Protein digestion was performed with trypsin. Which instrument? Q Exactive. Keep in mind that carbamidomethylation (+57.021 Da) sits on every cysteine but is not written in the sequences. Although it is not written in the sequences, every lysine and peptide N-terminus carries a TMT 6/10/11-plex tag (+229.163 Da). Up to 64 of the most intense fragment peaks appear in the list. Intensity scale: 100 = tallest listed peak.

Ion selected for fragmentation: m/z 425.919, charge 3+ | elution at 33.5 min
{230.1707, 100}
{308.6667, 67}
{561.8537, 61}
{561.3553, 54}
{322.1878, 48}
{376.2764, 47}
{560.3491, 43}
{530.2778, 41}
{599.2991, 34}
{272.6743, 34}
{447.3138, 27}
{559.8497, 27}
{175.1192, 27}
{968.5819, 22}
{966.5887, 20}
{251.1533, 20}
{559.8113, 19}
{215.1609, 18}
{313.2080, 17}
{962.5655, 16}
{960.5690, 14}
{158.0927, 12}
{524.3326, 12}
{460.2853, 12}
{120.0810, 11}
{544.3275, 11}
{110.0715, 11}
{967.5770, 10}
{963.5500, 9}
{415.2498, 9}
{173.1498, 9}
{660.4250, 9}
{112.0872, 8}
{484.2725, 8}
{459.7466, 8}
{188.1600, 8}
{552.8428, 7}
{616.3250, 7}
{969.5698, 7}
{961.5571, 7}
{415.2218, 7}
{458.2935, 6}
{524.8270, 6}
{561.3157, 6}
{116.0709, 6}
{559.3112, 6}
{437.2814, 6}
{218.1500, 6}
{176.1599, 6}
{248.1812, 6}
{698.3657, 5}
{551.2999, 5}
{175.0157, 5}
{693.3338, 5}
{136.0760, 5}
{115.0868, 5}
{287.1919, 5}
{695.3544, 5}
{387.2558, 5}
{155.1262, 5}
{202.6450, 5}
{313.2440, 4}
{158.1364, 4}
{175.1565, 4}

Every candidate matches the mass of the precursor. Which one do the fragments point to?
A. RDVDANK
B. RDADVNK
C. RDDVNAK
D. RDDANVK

Which one? C, RDDVNAK. Looking at matched b and y ions, we get 3 for A, 2 for B, 8 for C and 5 for D.

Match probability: 0.99
Ions assigned: 112.0872: imm(R-NH3); 230.1707: whole tag; 251.1533: b2++; 308.6667: b3++; 376.2764: y1; 415.2218: b5++; 447.3138: y2; 484.2725: b2-NH3; 544.3275: y3-NH3; 561.3553: y3; 599.2991: b3-NH3; 616.3250: b3; 660.4250: y4; 698.3657: b4-NH3